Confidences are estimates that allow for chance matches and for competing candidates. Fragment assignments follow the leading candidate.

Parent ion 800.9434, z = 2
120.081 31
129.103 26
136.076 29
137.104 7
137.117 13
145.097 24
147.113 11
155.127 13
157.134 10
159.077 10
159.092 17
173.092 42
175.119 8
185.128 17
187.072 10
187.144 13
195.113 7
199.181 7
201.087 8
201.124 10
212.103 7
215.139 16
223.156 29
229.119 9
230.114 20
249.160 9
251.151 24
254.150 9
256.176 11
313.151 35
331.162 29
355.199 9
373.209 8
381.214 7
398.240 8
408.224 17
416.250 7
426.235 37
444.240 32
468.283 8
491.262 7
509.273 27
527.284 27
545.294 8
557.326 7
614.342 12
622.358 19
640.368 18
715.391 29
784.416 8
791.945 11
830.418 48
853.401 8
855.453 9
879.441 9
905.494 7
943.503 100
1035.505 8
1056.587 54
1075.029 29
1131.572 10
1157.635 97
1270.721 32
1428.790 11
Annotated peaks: {"155.127": "y1", "256.176": "y2", "557.326": "y5", "614.342": "y6", "715.391": "y7", "830.418": "y8", "943.503": "y9", "1056.587": "y10", "1270.721": "y12", "1428.790": "y14", "173.092": "b2", "230.114": "b3", "331.162": "b4", "545.294": "b6", "1157.635": "b12", "137.117": "y1-H2O", "212.103": "b3-H2O", "313.151": "b4-H2O", "426.235": "b5-H2O", "527.284": "b6-H2O", "640.368": "b7-H2O", "145.097": "a2", "159.077": "internal GT", "187.144": "internal TL-CO", "201.124": "internal ID-CO", "215.139": "internal TL", "229.119": "internal ID", "373.209": "internal GTLT"}
Shortlist: {"TAGTLTIIDTGIGMTK(+8)": "firm"}
Formula: C62[13C]6H121N15[15N]2O24S | Monoisotopic mass: 1599.8633 Da | Cleavages seen: 12 of 15 | Taxon: Drosophila melanogaster | Order taken from the database: T1-A2, L5-T6, G13-M14

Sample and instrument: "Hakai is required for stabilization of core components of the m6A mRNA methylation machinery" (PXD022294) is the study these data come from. The sample analysed here came from Drosophila melanogaster. Conditions of this sample: strain: S2R+; material: cells; silac mix: Hakai knockdown (heavy) vs lacZ control knockdown (light), forward. Protease: trypsin. The fragmentation method was HCD, and the measurements were made on Q Exactive Plus.